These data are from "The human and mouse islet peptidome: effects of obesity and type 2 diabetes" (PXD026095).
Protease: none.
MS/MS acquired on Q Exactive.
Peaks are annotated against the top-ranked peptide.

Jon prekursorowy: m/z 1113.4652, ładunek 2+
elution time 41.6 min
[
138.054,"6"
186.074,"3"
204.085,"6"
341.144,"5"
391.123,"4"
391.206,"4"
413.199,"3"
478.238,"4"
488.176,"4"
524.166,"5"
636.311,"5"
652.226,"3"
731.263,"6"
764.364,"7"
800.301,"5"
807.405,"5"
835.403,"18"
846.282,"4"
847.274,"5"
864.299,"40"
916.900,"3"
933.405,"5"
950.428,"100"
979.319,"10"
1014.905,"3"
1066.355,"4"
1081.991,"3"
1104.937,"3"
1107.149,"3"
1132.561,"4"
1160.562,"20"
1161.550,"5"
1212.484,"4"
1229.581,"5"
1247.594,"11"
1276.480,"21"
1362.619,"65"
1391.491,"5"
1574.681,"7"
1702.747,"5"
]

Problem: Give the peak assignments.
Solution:
* 524.166 = y4
* 652.226 = y5
* 864.299 = y7
* 979.319 = y8
* 1066.355 = y9
* 1276.480 = y11
* 391.206 = b3
* 478.238 = b4
* 636.311 = b6
* 764.364 = b7
* 835.403 = b8
* 950.428 = b9
* 1160.562 = b11
* 1247.594 = b12
* 1362.619 = b13
* 1702.747 = b16
* 800.301 = y7-CH4SO
* 846.282 = y7-H2O
* 847.274 = y7-NH3
* 933.405 = b9-NH3
* 1229.581 = b12-H2O
* 807.405 = a8
* 1132.561 = a11
* 1104.937 = prec-NH3++
* 341.144 = internal PDQ
* 391.123 = internal DQM[Oxidation]
* 413.199 = internal DPLS
* 488.176 = internal PDQM[Oxidation]
* 731.263 = internal PDQM[Oxidation]NE

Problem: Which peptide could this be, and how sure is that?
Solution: RSFSASQADPLSDPDQM[Oxidation]NED, 99%

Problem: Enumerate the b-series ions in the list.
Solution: b3, b4, b6, b7, b8, b9, b11, b12, b13 and b16.

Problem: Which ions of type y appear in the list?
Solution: y4, y5, y7, y8, y9 and y11.

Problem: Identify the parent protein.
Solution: Pro-glucagon (GCG, P01275, Homo sapiens), residues 31 to 50.

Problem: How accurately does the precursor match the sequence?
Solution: A theoretical m/z of 1113.4662 puts the error at -0.9 ppm.